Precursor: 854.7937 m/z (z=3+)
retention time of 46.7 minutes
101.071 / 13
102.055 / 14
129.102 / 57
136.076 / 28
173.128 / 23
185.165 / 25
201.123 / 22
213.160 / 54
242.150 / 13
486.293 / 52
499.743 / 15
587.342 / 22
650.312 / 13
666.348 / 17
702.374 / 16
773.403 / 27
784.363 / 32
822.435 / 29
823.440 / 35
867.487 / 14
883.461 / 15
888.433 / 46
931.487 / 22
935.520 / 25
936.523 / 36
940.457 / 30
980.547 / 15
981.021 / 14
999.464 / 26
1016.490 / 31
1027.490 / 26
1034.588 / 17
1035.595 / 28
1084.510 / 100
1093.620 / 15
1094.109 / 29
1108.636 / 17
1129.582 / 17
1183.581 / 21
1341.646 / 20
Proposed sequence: TEKPIQLGLAGLGTVGSGVYETLCR (high, 90%)
Modified residues: none
Molecular formula: C112H188N30O36S
Calculated monoisotopic mass: 2561.3523 Da
Error: +2.7 ppm
Bond coverage: 8 of 24
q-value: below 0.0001
Species: Akkermansia muciniphila
Neutral mass: 2561.359 Da
Fragment matches:
101.071 / 13 imm. Q
102.055 / 14 imm. E
129.102 / 57 ?
136.076 / 28 imm. Y
173.128 / 23 ?
185.165 / 25 ?
201.123 / 22 ?
213.160 / 54 ?
242.150 / 13 internal GLA
486.293 / 52 ?
499.743 / 15 ?
587.342 / 22 ?
650.312 / 13 ?
666.348 / 17 ?
702.374 / 16 ?
773.403 / 27 ?
784.363 / 32 y6
822.435 / 29 ?
823.440 / 35 ?
867.487 / 14 b8
883.461 / 15 ?
888.433 / 46 ?
931.487 / 22 ?
935.520 / 25 ?
936.523 / 36 ?
940.457 / 30 y8
980.547 / 15 ?
981.021 / 14 ?
999.464 / 26 ?
1016.490 / 31 ?
1027.490 / 26 y9
1034.588 / 17 b10-NH3
1035.595 / 28 ?
1084.510 / 100 y10
1093.620 / 15 ?
1094.109 / 29 ?
1108.636 / 17 b11
1129.582 / 17 ?
1183.581 / 21 y11
1341.646 / 20 y13
Probable co-eluting peptide: VLIPTKLSDVAANTLKTAGYEVIQDADTPLEK/4 at m/z 854.22, with b2 at 213.160; y4 at 486.293; y5 at 587.342; y7 at 773.403; y8 at 888.433; y9 at 1016.490

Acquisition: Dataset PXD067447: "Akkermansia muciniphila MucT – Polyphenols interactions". The sample was sourced from Akkermansia muciniphila ATCC BAA-835. Sample details: strain: MucT (ATCC BAA-835); material: cells; medium: basal medium; treatment: vehicle control; time: 21 h. Digestion was done with trypsin. Precursors were fragmented using HCD; instrument: Orbitrap Exploris 480.